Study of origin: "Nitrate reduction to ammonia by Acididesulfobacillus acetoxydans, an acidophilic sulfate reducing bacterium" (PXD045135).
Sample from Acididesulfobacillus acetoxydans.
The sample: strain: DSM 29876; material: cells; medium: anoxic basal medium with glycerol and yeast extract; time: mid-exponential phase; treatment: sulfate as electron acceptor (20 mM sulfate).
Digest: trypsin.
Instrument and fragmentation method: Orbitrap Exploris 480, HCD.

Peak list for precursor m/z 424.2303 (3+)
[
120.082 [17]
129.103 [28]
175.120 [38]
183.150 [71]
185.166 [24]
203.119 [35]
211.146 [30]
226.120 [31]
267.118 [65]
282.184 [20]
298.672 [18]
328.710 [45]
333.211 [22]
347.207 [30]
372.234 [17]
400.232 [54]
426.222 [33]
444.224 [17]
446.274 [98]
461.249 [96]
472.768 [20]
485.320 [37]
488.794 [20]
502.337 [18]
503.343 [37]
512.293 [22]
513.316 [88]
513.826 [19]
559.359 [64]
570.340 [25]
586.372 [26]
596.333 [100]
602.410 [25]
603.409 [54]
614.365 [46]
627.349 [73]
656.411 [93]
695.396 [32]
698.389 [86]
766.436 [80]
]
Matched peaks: 175.120: y1 +R | 426.222: y3 +NH | 596.333: y5 +GL | 298.672: y5++ | 695.396: y6 +V | 766.436: y7 +A | 488.794: y9++ +PI | 512.293: b5-CH4SO | 267.118: a2 | 282.184: int. PIA | 120.082: imm F
Proposed sequence: M[Oxidation]FPIAVGLNHR
Confidence in the match: 0.99
Formula: C57H91N17O14S
Monoisotopic mass: 1269.6652 Da
Mass error: +3.0 ppm
Matched intensity: 25%
Taxon: Acididesulfobacillus acetoxydans
Observed mass: 1269.669 Da
Looks chimeric with: RGSVLTPLGTLR, 3+, precursor 423.93. Ions: 400.232: b4 | 446.274: y4 | 513.316: b5 | 559.359: y5 | 614.365: b6 | 656.411: y6